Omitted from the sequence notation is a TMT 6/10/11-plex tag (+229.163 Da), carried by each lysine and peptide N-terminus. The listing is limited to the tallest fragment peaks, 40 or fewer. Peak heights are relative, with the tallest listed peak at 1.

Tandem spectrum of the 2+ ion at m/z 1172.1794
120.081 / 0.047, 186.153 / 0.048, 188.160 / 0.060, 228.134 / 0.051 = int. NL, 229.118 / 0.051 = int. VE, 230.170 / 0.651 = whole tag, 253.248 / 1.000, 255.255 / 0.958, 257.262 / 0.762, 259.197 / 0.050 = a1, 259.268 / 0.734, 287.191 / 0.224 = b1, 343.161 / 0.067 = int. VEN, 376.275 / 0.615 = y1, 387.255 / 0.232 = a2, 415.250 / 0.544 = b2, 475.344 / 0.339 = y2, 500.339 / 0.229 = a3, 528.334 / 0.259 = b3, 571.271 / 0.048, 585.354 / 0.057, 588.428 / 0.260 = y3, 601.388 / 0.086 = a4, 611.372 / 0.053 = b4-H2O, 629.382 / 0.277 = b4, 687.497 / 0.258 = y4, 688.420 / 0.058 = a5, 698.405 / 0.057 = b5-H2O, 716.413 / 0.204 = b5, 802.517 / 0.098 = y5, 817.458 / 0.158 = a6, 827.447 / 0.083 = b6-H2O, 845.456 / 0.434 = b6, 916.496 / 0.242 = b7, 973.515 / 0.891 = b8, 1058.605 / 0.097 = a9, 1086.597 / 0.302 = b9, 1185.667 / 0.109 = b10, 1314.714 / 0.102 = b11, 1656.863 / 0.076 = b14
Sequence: GQLTSEAGIVENLDVLVK - almost certain
Modified residues: only the fixed ones; Theoretical neutral mass: 2342.3463 Da; Intensity explained: 66%; Backbone bonds with an ion: 16 of 17; From protein: protein disulfide-isomerase (KIW84_064444, A0A9D4WBQ9); Organism: Pisum sativum; Residues the ladder does not order: N12-L13

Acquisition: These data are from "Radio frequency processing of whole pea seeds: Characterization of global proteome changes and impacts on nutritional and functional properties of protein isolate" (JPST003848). organism=Lathyrus oleraceus subsp. oleraceus. Yellow pea seeds were treated with radio frequency processing and the protein isolate was analysed by TMT-labelled global proteomics. Runs are fractions of two TMT plexes; the mixed conditions are labelled within each run. The sample: material: seed protein isolate. Digestion: trypsin. Spectra were acquired on Q Exactive.